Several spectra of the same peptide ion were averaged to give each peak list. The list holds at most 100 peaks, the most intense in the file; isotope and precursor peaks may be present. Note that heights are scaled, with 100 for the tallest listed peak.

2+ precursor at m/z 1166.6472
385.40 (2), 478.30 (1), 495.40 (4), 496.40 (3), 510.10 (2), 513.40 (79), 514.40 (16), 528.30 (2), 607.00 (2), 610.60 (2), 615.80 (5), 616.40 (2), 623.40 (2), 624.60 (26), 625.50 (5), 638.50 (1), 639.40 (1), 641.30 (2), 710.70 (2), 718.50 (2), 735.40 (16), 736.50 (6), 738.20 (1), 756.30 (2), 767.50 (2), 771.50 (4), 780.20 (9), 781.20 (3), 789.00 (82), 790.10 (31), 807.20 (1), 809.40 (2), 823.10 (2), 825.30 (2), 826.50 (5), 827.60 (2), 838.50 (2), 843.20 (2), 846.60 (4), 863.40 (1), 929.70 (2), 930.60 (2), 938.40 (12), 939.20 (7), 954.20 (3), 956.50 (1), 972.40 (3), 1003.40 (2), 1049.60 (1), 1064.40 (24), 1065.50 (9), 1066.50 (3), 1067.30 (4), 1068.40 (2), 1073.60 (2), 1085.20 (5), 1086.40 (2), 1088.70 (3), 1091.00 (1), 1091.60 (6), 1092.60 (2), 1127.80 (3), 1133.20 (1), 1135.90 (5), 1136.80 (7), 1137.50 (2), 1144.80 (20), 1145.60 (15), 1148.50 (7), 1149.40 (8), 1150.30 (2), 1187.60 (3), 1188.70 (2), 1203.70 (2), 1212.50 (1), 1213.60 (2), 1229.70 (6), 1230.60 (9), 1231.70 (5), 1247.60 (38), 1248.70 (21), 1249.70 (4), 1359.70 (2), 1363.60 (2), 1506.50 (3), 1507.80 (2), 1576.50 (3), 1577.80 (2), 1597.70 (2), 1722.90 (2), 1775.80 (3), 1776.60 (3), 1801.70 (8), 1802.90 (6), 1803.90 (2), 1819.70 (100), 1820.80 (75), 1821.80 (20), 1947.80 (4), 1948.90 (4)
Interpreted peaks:
y3 +PLR: 385.40
y4 +K: 513.40
y7 +PTD: 826.50
y11: 1247.60
y11(2+): 624.60
y14(2+) +SIE: 789.00
y15(2+) +D: 846.60
b7: 756.30
b8 +S: 843.20
b17: 1819.70
b18 +K: 1947.80
y11-H2O: 1229.70
y11-NH3: 1230.60
b5-H2O: 510.10
b6-H2O: 623.40
b8-H2O: 825.30
b17-H2O: 1801.70
b9-H2O or y17(2+): 938.40
y4 13C: 514.40
y7 13C: 827.60
y11-NH3 13C: 1231.70
y11 13C: 1248.70
b17 13C: 1820.80
b18 13C: 1948.90
ID: TLLEAIDSIEPPARPTDKPLR
Match confidence: confident, 99%
Modified residues: none | Molecular formula: C103H174N28O33 | Monoisotopic mass: 2331.2798 Da | Intensity explained: 60% | Stretches of unproven order: T1-I6, I9-E10, P11-R14, P15-D17, P19-R21

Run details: The biological source of the sample is Schizosaccharomyces pombe. Fragmentation method: CID. The fragment scans are low resolution (about ±0.5 m/z).